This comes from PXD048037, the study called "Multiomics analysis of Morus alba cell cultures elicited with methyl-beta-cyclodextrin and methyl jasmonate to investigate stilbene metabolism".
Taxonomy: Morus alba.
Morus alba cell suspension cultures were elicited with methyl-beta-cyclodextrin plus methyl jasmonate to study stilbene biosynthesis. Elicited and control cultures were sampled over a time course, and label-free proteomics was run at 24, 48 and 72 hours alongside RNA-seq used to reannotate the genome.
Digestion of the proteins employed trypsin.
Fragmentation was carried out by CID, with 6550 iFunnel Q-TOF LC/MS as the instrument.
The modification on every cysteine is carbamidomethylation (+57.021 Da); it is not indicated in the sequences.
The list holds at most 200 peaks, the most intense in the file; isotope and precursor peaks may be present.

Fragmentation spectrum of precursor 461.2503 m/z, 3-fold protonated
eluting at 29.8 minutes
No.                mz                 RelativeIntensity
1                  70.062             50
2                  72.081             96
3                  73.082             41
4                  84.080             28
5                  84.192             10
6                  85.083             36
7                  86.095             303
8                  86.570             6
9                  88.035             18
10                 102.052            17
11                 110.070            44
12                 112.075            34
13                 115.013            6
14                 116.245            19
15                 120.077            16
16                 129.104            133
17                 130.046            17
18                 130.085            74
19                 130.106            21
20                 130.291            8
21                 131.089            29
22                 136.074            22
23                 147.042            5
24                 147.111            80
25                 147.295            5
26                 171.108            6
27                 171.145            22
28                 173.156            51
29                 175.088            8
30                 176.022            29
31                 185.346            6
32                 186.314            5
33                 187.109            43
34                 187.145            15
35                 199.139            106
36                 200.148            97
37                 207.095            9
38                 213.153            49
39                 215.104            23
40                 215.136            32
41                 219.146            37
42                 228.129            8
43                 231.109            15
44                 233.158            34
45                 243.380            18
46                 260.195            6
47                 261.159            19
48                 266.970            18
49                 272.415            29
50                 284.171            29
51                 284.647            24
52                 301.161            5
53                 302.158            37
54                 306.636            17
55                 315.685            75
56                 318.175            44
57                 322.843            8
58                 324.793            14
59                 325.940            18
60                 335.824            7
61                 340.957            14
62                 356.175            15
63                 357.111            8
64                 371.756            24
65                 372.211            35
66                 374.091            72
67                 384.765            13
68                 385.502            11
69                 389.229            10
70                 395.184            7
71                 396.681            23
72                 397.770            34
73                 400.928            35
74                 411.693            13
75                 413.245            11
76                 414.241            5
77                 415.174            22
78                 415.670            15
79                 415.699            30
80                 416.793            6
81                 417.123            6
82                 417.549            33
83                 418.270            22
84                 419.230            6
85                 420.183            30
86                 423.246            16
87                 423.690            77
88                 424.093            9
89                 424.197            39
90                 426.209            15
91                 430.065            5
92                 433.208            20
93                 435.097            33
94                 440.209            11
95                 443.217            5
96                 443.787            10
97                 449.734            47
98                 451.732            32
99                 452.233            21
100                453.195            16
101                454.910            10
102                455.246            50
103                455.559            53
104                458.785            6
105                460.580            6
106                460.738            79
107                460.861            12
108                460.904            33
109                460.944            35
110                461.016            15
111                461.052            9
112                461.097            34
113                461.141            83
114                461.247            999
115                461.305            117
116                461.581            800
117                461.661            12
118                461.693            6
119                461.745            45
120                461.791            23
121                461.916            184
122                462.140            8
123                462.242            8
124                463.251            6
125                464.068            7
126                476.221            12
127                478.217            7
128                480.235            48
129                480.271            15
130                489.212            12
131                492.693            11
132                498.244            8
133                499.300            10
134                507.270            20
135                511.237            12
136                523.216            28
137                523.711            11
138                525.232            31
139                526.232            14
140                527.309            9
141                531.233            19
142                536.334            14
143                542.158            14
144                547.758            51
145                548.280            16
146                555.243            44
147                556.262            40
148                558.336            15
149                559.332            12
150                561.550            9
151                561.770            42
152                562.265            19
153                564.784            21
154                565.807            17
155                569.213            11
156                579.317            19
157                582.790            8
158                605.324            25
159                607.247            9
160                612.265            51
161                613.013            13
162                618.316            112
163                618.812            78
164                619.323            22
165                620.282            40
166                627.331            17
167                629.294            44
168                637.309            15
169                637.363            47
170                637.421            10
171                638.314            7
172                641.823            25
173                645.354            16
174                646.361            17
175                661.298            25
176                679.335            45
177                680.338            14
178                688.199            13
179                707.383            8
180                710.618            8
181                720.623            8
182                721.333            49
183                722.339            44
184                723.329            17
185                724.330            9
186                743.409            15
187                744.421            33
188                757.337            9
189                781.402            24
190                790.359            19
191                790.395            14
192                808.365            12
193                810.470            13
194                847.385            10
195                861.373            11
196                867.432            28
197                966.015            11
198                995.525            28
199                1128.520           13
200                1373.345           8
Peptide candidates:
* RPDGEGPHIYLK, 0.90
Formula: C62H96N18O18
Monoisotopic mass: 1380.7150 Da
Explained intensity: 19%
Cleavages seen: 9 of 11
Observed mass: 1380.729 Da
Interpreted peaks:
Imm-P 70.06
Imm-K-NH3 84.08
Imm-L/I 86.10
Imm-H 110.07
y1-NH3 130.09
Imm-Y 136.07
y1 147.11
y2 260.20
b6^2 306.64
y7^2 414.24
b8-NH3^2 415.17
b8^2 423.69
b4 426.21
precursor-H2O^3 455.25
precursor-NH3^3 455.56
b9^2 480.24
y9^2 507.27
y4 536.33
b5 555.24
y10-NH3^2 556.26
b10^2 561.77
y10^2 564.78
b6 612.27
b11^2 618.32
b11^2+i 618.81
y9-H2O 995.53